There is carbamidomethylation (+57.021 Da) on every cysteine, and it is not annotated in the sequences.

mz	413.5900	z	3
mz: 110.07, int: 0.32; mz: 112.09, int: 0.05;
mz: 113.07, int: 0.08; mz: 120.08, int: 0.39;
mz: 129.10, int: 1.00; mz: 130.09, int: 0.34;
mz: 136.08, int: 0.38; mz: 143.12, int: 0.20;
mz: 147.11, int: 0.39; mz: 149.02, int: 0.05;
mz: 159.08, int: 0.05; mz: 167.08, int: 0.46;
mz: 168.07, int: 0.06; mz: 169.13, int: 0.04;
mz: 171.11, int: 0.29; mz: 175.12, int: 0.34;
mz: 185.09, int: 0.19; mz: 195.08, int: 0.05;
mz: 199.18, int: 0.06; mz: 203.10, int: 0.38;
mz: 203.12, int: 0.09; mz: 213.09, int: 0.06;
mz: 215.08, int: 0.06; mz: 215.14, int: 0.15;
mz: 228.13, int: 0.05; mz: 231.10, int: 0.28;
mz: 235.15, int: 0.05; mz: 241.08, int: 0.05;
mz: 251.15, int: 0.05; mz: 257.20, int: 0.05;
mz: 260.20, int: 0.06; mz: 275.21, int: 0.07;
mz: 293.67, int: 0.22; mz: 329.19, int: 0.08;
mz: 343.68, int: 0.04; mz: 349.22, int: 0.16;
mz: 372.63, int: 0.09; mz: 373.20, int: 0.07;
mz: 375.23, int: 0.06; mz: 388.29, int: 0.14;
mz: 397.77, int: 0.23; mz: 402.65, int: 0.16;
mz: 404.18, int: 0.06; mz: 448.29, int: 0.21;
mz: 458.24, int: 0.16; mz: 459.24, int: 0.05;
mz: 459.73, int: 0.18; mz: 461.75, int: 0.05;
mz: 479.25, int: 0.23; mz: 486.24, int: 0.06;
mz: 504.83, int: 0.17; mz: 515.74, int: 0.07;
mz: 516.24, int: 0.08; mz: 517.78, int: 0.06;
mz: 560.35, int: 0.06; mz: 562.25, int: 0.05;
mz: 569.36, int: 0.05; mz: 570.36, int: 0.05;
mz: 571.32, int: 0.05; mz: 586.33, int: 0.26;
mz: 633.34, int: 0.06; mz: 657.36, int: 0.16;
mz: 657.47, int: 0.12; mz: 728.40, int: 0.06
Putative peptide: TEITHAVVIKK
Match probability: 90%
Monoisotopic mass: 1237.7394 Da
Precursor error: +7.1 ppm
Bonds covered: 8 of 10
Measured neutral mass: 1237.748 Da
Order taken from the database: A6-V8
Peaks accounted for:
y1	147.11
y2	275.21
y3	388.29
y6	657.47
y7++	397.77
y8++	448.29
y9++	504.83
y10++	569.36
b2	231.10
y1-H2O	129.10
y1-NH3	130.09
y2-H2O	257.20
y10-H2O++	560.35
b2-H2O	213.09
a2	203.10
Imm-H	110.07

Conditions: Species: Homo sapiens. Dissociation method: HCD.